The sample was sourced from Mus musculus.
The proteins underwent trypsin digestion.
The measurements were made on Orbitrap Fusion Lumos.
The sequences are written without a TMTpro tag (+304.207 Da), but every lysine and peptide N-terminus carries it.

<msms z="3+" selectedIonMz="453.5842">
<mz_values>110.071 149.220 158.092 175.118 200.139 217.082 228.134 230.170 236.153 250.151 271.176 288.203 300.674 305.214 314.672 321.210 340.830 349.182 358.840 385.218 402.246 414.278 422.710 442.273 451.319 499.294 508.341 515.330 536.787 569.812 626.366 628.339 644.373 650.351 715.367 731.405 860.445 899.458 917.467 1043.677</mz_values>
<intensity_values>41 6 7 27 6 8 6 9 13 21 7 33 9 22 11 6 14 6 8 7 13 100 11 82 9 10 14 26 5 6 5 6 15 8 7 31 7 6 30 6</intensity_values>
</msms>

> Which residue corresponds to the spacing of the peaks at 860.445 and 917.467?
They sit 57.022 apart, and that matches glycine (G) (residue mass 57.021).

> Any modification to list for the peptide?
No reportable modification.

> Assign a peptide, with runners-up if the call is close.
HGESELNLR (almost certain, 99%)

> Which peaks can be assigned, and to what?
110.071 = imm H, 158.092 = y(1)-NH3, 175.118 = y(1), 200.139 = internal-LN-CO, 217.082 = internal-ES, 228.134 = internal-LN, 250.151 = b(2)^2, 271.176 = y(2)-NH3, 288.203 = y(2), 305.214 = tag ion, 314.672 = b(3)^2, 349.182 = b(4)-H2O^2, 385.218 = y(3)-NH3, 402.246 = y(3), 414.278 = a(1), 422.710 = b(5)^2, 442.273 = b(1), 499.294 = b(2), 515.330 = y(4), 626.366 = y(5)-H2O, 628.339 = b(3), 644.373 = y(5), 715.367 = b(4), 731.405 = y(6), 860.445 = y(7), 899.458 = y(8)-H2O, 917.467 = y(8)